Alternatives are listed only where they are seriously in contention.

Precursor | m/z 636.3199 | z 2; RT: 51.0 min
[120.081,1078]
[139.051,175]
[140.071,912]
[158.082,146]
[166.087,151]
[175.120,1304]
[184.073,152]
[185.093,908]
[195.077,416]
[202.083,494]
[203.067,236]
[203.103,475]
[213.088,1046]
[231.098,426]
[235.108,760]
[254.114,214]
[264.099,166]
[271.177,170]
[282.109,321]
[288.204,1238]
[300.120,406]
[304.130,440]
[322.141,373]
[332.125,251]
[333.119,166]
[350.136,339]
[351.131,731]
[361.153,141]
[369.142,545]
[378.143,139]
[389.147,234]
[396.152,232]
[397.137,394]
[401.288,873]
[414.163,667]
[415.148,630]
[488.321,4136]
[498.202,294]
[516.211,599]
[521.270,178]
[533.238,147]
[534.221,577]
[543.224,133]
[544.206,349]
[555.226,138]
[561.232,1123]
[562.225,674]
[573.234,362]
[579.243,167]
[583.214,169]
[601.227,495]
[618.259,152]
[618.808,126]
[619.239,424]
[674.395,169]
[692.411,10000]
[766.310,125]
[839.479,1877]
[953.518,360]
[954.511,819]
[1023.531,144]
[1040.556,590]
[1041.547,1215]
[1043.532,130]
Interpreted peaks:
y1	175.120
y2	288.204
y3	401.288
y4	488.321
y6	692.411
y7	839.479
y8	954.511
y9	1041.547
y9²⁺	521.270
b2	231.098
y2-NH3	271.177
y6-H2O	674.395
y9-H2O	1023.531
b2-H2O	213.088
b3-H2O	300.120
b4-H2O	415.148
b6-H2O	619.239
b7-H2O	766.310
a2	203.103
internal SN[Deamidated]	203.067
internal FS	235.108
internal SN[Deamidated]F-H2O	332.125
internal SN[Deamidated]F	350.136
imm(F)	120.081
Likeliest peptide: ETSN[Deamidated]FGFSLLR (confidence 90%) or ETSNFGFSLLR via the M+1 peak (confidence 5%)
A deamidated peptide is hard to tell from a heavier isotope of the unmodified one.
Modified residues: deamidation on N4
Formula: C57H86N14O19
Mass error: +4.6 ppm
Cleavages seen: 8 of 10
Source protein: Protein Z-dependent protease inhibitor (SERPINA10, Q9UK55)
Taxon: Homo sapiens
Measured neutral mass: 1270.625 Da
Order not shown by the fragments: E1-T2, G6-F7

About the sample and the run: Organism(s): Homo sapiens. Protease used: trypsin. The peptide ions were fragmented by HCD.